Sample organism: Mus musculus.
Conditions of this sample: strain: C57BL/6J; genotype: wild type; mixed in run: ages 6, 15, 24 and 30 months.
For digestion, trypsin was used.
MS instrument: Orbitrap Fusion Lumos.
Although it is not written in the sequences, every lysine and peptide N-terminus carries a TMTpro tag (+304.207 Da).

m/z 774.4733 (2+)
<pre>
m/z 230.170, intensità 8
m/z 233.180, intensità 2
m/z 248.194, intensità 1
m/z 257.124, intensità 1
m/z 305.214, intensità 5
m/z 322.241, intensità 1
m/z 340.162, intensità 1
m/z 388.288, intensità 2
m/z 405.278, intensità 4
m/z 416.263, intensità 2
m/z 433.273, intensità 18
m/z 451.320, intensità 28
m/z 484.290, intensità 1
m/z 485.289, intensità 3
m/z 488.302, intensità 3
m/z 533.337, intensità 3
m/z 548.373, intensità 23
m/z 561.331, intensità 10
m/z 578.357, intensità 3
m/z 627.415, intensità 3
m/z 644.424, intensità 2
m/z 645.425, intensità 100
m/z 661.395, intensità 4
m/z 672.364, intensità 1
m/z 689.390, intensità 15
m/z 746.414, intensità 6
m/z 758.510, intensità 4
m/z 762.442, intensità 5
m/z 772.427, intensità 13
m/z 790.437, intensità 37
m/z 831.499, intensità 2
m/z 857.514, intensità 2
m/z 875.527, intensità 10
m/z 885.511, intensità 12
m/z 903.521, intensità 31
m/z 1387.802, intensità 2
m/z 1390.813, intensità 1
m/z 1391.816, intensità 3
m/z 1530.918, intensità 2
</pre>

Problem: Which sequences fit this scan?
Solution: QQQTIPPK 99%

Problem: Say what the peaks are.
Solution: 257.124: internal QQ, 305.214: tag ion, 405.278: a1, 433.273: b1, 451.320: y1, 533.337: a2, 548.373: y2, 561.331: b2, 627.415: y3-H2O, 645.425: y3, 661.395: a3, 672.364: b3-NH3, 689.390: b3, 758.510: y4, 762.442: a4, 772.427: b4-H2O, 790.437: b4, 875.527: a5, 885.511: b5-H2O, 903.521: b5